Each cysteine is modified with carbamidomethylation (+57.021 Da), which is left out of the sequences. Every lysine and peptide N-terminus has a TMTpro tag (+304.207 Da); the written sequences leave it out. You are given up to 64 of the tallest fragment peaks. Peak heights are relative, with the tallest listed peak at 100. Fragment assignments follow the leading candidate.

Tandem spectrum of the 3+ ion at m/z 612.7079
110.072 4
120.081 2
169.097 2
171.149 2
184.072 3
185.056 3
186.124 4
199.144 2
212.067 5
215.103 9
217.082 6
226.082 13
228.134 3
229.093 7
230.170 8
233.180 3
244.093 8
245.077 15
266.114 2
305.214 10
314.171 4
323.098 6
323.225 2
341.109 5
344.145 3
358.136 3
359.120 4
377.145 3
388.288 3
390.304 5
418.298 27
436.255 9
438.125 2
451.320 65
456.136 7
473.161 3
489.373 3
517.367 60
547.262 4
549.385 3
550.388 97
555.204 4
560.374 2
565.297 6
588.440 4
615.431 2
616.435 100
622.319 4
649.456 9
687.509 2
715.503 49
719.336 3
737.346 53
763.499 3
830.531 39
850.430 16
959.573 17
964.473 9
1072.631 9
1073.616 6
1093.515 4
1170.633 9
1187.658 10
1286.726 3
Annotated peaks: 451.320 = y1+ +K, 550.388 = y2+ +V, 649.456 = y3+ +V, 763.499 = y4+ +N, 418.298 = b1+ +L, 517.367 = b2+ +V, 616.435 = b3+ +V, 715.503 = b4+ +V, 830.531 = b5+ +D, 959.573 = b6+ +E, 1073.616 = b7+ +N, 1187.658 = b8+ +N, 1286.726 = b9+ +V, 1170.633 = b8-NH3+, 390.304 = a1+, 489.373 = a2+, 588.440 = a3+, 687.509 = a4+, 171.149 = int VV-CO, 199.144 = int VV, 215.103 = int VD, 217.082 = int DE-CO, 226.082 = int EN-H2O, 229.093 = int NN, 244.093 = int EN, 245.077 = int DE, 314.171 = int VVD, 341.109 = int DEN-H2O, 344.145 = int VDE, 358.136 = int ENN, 359.120 = int DEN, 473.161 = int DENN, 305.214 = cleaved tag
Ranked matches:
- LVVVDENNVVK (99%)
Modified residues: only the fixed ones | Theoretical neutral mass: 1835.1013 Da | Bond coverage: 10 of 10 | Species: Python bivittatus | Neutral mass: 1835.102 Da | Stretches of unproven order: none

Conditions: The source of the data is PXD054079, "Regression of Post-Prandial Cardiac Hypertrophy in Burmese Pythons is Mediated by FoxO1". The sample material stems from Python bivittatus. The sample: material: heart ventricle tissue; mixed: pooled feeding timepoints (TMT multiplex). Protease: trypsin. The instrument in this experiment was Q Exactive HF-X. Fragments with a clear isotope pattern were recalculated as singly charged ions.